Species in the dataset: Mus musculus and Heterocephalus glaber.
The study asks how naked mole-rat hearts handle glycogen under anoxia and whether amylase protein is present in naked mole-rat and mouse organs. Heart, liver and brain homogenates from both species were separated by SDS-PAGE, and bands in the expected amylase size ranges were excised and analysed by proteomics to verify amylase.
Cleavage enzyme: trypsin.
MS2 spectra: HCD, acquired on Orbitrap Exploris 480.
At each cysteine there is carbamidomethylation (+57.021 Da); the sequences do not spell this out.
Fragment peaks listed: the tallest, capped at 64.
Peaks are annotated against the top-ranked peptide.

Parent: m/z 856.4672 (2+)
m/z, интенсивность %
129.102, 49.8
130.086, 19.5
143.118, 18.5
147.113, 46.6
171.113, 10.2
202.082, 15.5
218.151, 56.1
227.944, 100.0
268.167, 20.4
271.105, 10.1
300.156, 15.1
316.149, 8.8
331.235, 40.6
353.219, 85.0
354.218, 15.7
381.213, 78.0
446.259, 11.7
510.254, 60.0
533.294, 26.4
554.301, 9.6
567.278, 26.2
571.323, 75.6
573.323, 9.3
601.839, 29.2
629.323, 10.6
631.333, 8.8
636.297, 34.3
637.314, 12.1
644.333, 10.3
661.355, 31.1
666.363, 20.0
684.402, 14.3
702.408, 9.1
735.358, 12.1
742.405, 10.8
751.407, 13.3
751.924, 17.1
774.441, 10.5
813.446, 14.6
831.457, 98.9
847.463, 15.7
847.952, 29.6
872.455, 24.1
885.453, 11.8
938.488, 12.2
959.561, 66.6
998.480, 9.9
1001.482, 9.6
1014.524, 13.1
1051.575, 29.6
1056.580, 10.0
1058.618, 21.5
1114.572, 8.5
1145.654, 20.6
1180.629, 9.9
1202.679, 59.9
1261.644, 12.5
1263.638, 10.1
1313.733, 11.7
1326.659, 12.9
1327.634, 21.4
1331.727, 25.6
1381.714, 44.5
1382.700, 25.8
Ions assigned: 129.102 [y1-H2O], 130.086 [y1-NH3], 143.118 [GL-CO internal], 147.113 [y1], 171.113 [GL internal], 218.151 [y2], 300.156 [GLE internal], 316.149 [SDL internal], 331.235 [y3], 353.219 [a4], 381.213 [b4], 446.259 [y4], 510.254 [b5], 533.294 [y5], 567.278 [b6], 573.323 [y11++], 601.839 [y12++], 636.297 [b7-H2O], 644.333 [y6-NH3], 661.355 [y6], 666.363 [y13++], 735.358 [b8-H2O], 742.405 [y15-H2O++], 751.407 [y15++], 774.441 [y7], 813.446 [y8-H2O], 831.457 [y8], 847.463 [p-H2O++], 847.952 [p-NH3++], 938.488 [b10], 959.561 [y9], 1051.575 [b11], 1058.618 [y10], 1145.654 [y11], 1202.679 [y12], 1331.727 [y13], 1381.714 [b14]
Proposed peptide: [-17.0265]-QVGLEGSVKGIQSDLAK
Confidence: near certain
Mods: cyclisation to pyroglutamate on the N-terminus; Elemental formula: C74H126N20O26; Monoisotopic mass: 1710.9152 Da; Backbone bonds with an ion: 14 of 16; Order taken from the database: Q1-V2, G3-L4